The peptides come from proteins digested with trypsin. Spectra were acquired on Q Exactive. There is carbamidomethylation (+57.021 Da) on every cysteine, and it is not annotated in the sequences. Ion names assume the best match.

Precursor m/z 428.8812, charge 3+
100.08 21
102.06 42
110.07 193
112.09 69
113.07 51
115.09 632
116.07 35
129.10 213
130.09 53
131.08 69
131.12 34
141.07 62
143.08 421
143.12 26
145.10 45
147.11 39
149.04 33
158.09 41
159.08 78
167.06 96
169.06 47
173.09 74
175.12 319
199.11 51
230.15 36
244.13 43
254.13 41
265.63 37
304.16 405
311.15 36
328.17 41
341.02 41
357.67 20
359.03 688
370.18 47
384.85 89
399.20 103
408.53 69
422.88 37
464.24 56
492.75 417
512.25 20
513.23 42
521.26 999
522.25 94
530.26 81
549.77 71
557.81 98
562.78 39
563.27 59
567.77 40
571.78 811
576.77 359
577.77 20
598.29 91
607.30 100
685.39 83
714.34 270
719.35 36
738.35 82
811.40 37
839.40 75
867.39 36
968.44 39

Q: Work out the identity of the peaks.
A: [(175.12, "y_1+"), (304.16, "y_2+"), (530.26, "y_4+"), (265.63, "y_4++"), (714.34, "y_6+"), (357.67, "y_6++"), (464.24, "y_8++"), (492.75, "y_9++"), (521.26, "y_10++"), (571.78, "y_11++"), (607.30, "y_12++"), (143.08, "b_2+"), (244.13, "b_3+"), (158.09, "y_1-NH3+"), (513.23, "y_4-NH3+"), (562.78, "y_11-H2O++"), (563.27, "y_11-NH3++"), (598.29, "y_12-H2O++"), (738.35, "b_9-NH3+"), (115.09, "a_2+"), (422.88, "precursor-H2O+++"), (131.08, "internal-TG-CO"), (141.07, "internal-TG-H2O"), (145.10, "internal-AT-CO"), (159.08, "internal-TG"), (173.09, "internal-AT"), (328.17, "internal-GGGR"), (102.06, "Imm-E"), (112.09, "Imm-R-NH3")]

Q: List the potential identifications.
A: AATGGGRPSPEER 99%

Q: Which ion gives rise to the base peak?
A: That peak, m/z 521.26, is y_10++: the last 10 residues (GGGRPSPEER), charge 2+.

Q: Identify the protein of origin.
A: GYF domain-containing protein (MXAN_2752, Q1D8Q4), residues 461 to 473.

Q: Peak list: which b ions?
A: b2 and b3.